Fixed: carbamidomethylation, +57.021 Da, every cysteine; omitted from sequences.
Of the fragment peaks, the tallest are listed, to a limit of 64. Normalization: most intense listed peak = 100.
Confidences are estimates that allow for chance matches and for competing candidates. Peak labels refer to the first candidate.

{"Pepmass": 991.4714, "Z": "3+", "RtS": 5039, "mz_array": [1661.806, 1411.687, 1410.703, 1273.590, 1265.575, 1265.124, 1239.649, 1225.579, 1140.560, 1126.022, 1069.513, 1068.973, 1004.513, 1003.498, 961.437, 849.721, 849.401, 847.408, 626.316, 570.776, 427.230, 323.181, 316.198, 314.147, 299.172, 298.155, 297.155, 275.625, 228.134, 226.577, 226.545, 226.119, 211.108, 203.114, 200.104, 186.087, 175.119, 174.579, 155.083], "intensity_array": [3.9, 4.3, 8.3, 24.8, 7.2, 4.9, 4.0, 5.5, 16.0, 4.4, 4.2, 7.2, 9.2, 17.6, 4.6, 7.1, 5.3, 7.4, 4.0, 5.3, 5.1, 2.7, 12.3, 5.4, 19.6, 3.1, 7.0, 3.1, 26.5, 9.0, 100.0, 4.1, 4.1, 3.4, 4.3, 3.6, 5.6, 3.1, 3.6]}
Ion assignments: [(228.134, "b2"), (1273.590, "y23 2+"), (299.172, "b3"), (1003.498, "y8"), (1140.560, "y9"), (1410.703, "y12"), (847.408, "y6"), (1068.973, "y18 2+"), (297.155, "int AQP"), (175.119, "y1"), (314.147, "int NAQ"), (570.776, "y9 2+"), (427.230, "b4"), (200.104, "int GAA"), (226.119, "int PGA"), (211.108, "b2-NH3")]
Top candidate: INAQPGAALTDMESYGNVHGVSFQYFR
Match confidence: good, 90%
PTMs: none
Theoretical neutral mass: 2971.3923 Da
Precursor error: +0.0 ppm
Explained intensity: 44%
Bonds covered: 9 of 26
Stretches of unproven order: I1-N2, P5-L9, T10-Y15, G16-V18, G20-V21, S22-F26

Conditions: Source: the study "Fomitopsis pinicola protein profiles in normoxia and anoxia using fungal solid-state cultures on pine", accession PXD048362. Material from Fomitopsis pinicola was analysed. The proteins underwent trypsin digestion. The instrument in this experiment was Orbitrap Exploris 480.